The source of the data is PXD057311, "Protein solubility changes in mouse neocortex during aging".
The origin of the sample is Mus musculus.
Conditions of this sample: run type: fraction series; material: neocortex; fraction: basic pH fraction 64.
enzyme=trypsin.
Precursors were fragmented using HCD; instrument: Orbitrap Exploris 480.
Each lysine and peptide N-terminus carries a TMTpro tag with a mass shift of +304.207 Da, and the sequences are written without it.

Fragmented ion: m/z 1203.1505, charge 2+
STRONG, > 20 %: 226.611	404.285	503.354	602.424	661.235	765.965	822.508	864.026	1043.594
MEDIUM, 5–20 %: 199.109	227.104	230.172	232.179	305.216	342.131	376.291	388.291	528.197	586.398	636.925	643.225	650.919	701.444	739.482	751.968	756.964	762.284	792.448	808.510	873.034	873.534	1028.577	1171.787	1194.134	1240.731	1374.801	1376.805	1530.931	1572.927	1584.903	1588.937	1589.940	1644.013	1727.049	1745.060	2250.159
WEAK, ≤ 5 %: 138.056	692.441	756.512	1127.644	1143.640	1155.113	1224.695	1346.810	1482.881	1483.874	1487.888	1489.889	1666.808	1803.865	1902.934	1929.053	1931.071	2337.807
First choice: VVVHKETEITPEDGED
Confidence: very strong
Molecular formula: C92[13C]14H171N21[15N]4O37
Calculated mass: 2404.2619 Da
Precursor mass error: +10.2 ppm
Cleavages seen: 9 of 15
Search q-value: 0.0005
Labelled peaks: int(TP) 199.109; int(PE) 227.104; intact tag 305.216; int(PED) 342.131; a1 376.291; b1 404.285; b2 503.354; int(PEDGE) 528.197; b3 602.424; y6-H2O 643.225; y6 661.235; b4 739.482; b8-H2O²⁺ 756.964; y7 762.284; b8²⁺ 765.965; int(KETE) 792.448; b9²⁺ 822.508; b10-H2O²⁺ 864.026; b10²⁺ 873.034; b10²⁺ 13C 873.534; b13²⁺ 1043.594; b5 1171.787; p-H2O²⁺ 1194.134; b8 1530.931; b9 1644.013; y12 1666.808; b10-H2O 1727.049; b10 1745.060; y13 1803.865; y14 1902.934